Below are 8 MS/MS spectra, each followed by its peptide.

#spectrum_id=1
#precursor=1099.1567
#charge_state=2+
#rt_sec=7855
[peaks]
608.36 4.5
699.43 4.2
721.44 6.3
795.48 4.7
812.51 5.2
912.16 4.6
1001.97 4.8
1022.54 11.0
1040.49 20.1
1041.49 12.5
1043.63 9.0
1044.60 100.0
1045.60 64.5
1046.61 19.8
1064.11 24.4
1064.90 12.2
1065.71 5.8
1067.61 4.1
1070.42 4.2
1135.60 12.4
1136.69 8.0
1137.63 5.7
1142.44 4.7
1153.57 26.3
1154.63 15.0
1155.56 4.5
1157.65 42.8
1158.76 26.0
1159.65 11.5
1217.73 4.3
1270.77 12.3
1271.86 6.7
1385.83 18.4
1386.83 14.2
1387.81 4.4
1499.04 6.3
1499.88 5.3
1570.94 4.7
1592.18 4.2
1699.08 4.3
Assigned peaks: y5 (608.36); y6 (721.44); y9 (1044.60); y10 (1157.65); y11 (1270.77); y12 (1385.83); b7 (699.43); b8 (812.51); b10 (1040.49); b11 (1153.57); b8-NH3 (795.48); b10-H2O (1022.54); b11-H2O (1135.60); b10 iso1 (1041.49); y9 iso1 (1045.60); b11-H2O iso1 (1136.69); b11 iso1 (1154.63); y10 iso1 (1158.76); y11 iso1 (1271.86); y12 iso1 (1386.83)
Possible peptides:
1. GDTLLQALDLLPLLIQTVEK(+4.03) | 0.90
Monoisotopic mass: 2196.2919 Da
Intensity explained: 74%
Protein match: Stalled ribosome sensor GCN1 (GCN1, Q92616)
Taxon: Homo sapiens

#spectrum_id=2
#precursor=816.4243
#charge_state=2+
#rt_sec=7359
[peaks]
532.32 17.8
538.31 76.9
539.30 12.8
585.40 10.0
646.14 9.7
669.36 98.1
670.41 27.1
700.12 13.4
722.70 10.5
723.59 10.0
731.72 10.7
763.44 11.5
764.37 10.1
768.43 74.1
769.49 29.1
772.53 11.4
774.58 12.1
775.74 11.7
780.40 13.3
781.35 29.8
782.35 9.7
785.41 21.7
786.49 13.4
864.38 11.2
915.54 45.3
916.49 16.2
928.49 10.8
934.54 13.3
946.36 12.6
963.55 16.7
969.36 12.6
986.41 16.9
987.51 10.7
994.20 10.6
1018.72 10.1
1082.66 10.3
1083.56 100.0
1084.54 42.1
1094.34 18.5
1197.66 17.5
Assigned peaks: y4 (538.31); y5 (669.36); y6 (768.43); y7 (915.54); y8 (986.41); y9 (1083.56); y10 (1197.66); b6 (646.14); b8 (864.38); b9 (963.55); b10 (1094.34); b9-NH3 (946.36); y4 iso1 (539.30); y5 iso1 (670.41); y6 iso1 (769.49); y7 iso1 (916.49); y8 iso1 (987.51); y9 iso1 (1084.54)
Possible peptides:
1. LSSM(+15.99)NPAFVMPFLR(+6.02) | 0.99
Monoisotopic mass: 1630.8307 Da
Intensity explained: 69%
Protein match: Serine/threonine-protein kinase mTOR (MTOR, P42345)
Taxon: Homo sapiens

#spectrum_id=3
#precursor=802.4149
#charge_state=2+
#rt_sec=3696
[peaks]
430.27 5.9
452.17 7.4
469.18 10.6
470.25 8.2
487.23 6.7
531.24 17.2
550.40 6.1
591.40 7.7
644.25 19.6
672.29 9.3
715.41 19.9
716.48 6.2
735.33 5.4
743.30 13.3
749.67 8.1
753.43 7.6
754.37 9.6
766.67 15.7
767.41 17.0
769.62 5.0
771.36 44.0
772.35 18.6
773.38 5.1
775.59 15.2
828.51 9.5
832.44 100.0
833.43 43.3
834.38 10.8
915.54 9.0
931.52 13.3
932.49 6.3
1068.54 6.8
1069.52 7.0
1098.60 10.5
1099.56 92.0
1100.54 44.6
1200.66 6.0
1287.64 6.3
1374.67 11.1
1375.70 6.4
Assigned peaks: y4 (430.27); y5 (531.24); y6 (644.25); y7 (715.41); y8 (828.51); y9 (915.54); y11 (1099.56); y11(2+) (550.40); y12 (1200.66); y13 (1287.64); y14 (1374.67); b5-H2O (487.23); b7-NH3 (672.29); y7 iso1 (716.48); y11 iso1 (1100.54); y14 iso1 (1375.70)
Possible peptides:
1. QTSSTPSSLALTSASR(+10.01) | 0.99
Monoisotopic mass: 1602.8088 Da
Intensity explained: 41%
Protein match: Centrosomal protein of 170 kDa (CEP170, Q5SW79)
Taxon: Homo sapiens

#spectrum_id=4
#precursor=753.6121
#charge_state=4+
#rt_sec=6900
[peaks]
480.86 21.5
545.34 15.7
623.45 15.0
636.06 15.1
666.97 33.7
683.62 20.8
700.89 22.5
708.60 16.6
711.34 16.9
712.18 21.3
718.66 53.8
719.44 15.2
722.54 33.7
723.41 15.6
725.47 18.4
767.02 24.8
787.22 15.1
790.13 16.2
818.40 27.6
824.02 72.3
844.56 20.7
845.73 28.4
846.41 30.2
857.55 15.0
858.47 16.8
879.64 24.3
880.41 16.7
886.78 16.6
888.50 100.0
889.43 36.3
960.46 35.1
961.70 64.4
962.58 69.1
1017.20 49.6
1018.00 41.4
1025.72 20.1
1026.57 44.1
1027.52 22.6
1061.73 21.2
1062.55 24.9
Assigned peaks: y10(2+) (623.45); y11(2+) (666.97); y14(2+) (824.02); y15(2+) (888.50); y16(2+) (961.70); y17(2+) (1026.57); y18(3+) (708.60); b9 (818.40); b11 (960.46); b11(2+) (480.86); b12(2+) (545.34); b14(2+) (683.62); y13(2+) or b16-H2O(2+) (767.02)
Possible peptides:
1. ALHPAAVSAAAEFENAESEADFSIHFNR(+10.01) | 0.90
Monoisotopic mass: 3010.4085 Da
Intensity explained: 41%

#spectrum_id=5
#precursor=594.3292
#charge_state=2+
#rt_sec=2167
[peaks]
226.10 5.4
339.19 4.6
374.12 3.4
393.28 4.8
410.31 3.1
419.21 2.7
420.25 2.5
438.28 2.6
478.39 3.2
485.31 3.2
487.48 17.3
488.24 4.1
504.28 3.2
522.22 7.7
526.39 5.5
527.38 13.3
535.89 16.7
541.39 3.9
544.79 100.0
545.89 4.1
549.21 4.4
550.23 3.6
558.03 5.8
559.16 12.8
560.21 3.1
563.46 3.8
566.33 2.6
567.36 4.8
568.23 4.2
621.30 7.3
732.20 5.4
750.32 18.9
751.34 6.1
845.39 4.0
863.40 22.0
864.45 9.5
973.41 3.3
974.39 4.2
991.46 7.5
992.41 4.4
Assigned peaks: y3 (393.28); y4 (522.22); y5 (621.30); y6 (750.32); y7 (863.40); y8 (991.46); y9(2+) (544.79); b4 (438.28); b5 (567.36); y4-H2O (504.28); y7-H2O (845.39); y8-H2O (973.41); y8-NH3 (974.39); y8-H2O(2+) (487.48); y9-H2O(2+) (535.89); b5-H2O (549.21); a4 (410.31); y6 iso1 (751.34); y7 iso1 (864.45); y8 iso1 (992.41)
Possible peptides:
1. VPQIEVETHK(+8.01) | 0.99
Monoisotopic mass: 1186.6437 Da
Intensity explained: 72%
Protein match: Cytoplasmic dynein 1 heavy chain 1 (DYNC1H1, Q14204)
Taxon: Homo sapiens

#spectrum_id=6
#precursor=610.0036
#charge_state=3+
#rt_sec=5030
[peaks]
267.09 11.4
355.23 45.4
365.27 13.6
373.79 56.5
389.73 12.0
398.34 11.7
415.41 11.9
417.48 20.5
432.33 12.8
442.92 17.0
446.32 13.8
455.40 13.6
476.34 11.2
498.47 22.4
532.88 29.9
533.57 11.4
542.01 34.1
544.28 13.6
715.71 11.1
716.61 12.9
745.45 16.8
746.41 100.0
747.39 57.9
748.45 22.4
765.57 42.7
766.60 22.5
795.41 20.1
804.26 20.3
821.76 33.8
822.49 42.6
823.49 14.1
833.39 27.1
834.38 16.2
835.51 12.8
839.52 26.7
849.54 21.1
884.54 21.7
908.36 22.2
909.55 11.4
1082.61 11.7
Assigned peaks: y6 (746.41); y6(2+) (373.79); y7 (833.39); y7(2+) (417.48); y12(2+) (715.71); y13(2+) (765.57); y14(2+) (821.76); b7 (795.41); b8 (908.36); b9(2+) (498.47); b10 (1082.61); b10(2+) (542.01); b15(2+) (839.52); b10-H2O(2+) (532.88); b4 or b7(2+) (398.34); y6 iso1 (747.39); y7 iso1 (834.38); b8 iso1 (909.55)
Possible peptides:
1. ANIVHLM(+15.99)LSSPEQIQK(+4.03) | 0.99
Monoisotopic mass: 1826.9862 Da
Intensity explained: 58%
Protein match: Exportin-2 (CSE1L, P55060)
Taxon: Homo sapiens

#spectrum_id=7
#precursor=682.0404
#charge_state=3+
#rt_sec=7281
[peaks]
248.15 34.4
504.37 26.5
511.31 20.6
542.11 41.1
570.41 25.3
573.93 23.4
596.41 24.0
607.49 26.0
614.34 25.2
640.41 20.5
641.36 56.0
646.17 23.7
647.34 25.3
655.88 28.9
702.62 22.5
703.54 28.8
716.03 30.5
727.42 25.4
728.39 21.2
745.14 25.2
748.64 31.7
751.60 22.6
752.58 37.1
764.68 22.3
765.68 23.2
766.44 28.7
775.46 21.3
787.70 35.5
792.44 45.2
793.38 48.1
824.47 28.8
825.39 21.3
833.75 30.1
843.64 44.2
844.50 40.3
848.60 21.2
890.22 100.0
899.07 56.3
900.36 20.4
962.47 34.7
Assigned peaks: y2 (248.15); y7 (792.44); y9 (962.47); y13(2+) (716.03); b5 (614.34); b6 (727.42); b9(2+) (542.11); b10(2+) (570.41); b13(2+) (748.64); b16(2+) (899.07); y7-NH3 (775.46); b7-NH3 (824.47); b16-H2O(2+) (890.22)
Possible peptides:
1. LGEWQLNLQGINESTIPK(+4.03) | 0.90
Monoisotopic mass: 2043.0939 Da
Intensity explained: 39%
Protein match: Serine/threonine-protein kinase mTOR (MTOR, P42345)
Taxon: Homo sapiens

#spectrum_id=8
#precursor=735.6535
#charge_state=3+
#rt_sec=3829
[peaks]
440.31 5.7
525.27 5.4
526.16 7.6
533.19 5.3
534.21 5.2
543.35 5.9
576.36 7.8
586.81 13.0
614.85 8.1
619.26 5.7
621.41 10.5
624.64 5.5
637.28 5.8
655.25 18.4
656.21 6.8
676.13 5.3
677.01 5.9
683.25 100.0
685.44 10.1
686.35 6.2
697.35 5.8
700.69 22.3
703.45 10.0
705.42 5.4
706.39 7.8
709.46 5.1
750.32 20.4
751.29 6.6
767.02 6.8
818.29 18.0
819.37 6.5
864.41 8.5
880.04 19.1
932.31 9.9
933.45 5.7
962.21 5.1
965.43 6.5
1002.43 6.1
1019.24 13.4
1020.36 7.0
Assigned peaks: y4 (526.16); y5 (655.25); y6 (818.29); y7 (932.31); y8 (1019.24); b9(2+) (543.35); b5-H2O (533.19); b12-H2O(2+) (685.44); y5 iso1 (656.21); y6 iso1 (819.37); y7 iso1 (933.45); y8 iso1 (1020.36)
Possible peptides:
1. QDGHLWC(+57.02)STTSNYEQDQK(+8.01) | 0.90
Monoisotopic mass: 2203.9320 Da
Intensity explained: 26%
Protein match: Fibronectin (FN1, P02751)
Taxon: Homo sapiens

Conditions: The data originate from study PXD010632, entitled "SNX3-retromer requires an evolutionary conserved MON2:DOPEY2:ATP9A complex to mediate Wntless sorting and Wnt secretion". The sample was prepared from Homo sapiens. SILAC-labelled (light/medium/heavy) RPE-1 cells lysed in NP40 buffer; GFP nanotrap immunoisolation; pooled beads eluted in LDS buffer; SDS-PAGE separation; LC-MS/MS on LTQ Orbitrap Velos. Conditions of this sample: strain: RPE-1; material: cell lysate; extract: GFP nanotrap immunoprecipitation; silac channels: GFP (light), GFP-SNX3 (medium), GFP-SNX12 (heavy). Peptides were produced with trypsin as the protease. Instrument = LTQ Orbitrap Velos; fragmentation = CID. Fragment masses are of low resolution, good to about 0.5 m/z.